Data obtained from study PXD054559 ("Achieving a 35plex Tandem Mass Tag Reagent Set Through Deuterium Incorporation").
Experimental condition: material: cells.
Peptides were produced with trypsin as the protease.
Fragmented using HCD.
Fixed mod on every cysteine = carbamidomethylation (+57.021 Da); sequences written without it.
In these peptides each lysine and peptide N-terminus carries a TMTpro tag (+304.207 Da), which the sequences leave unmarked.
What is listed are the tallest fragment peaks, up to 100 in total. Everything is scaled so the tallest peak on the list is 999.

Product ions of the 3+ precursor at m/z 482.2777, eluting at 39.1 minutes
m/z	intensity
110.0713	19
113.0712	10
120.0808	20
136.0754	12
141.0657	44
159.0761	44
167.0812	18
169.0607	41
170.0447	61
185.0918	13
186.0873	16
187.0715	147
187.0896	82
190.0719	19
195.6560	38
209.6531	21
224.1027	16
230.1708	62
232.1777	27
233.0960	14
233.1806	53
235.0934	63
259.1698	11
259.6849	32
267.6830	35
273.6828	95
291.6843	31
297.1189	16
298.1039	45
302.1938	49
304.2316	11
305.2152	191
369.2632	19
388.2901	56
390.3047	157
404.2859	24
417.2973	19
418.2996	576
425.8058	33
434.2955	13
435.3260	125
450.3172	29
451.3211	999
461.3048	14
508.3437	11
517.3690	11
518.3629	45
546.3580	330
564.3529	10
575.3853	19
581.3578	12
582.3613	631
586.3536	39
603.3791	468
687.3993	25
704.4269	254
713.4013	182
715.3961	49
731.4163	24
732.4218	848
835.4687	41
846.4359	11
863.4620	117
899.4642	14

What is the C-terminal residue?
K, lysine.

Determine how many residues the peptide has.
The peptide is 7 residues long.

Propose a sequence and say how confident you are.
LQGEMMK
Match probability: 99%
Close rivals: -

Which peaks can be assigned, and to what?
- internal GE-CO, 159.0761
- internal GE-H2O, 169.0607
- internal QG, 186.0873
- internal GE, 187.0715
- y2^2, 291.6843
- tag ion, 305.2152
- a1, 390.3047
- b1, 418.2996
- y1-NH3, 434.2955
- y1, 451.3211
- a2, 518.3629
- b2, 546.3580
- y2-H2O, 564.3529
- a3, 575.3853
- y2, 582.3613
- b3-NH3, 586.3536
- b3, 603.3791
- a4, 704.4269
- y3, 713.4013
- b4-NH3, 715.3961
- b4, 732.4218
- a5, 835.4687
- b5-NH3, 846.4359
- b5, 863.4620
- y5, 899.4642

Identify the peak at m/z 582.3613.
The ion observed at m/z 582.3613 is y2. It represents the last 2 residues (MK), charge 1+.

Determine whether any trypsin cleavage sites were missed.
Zero.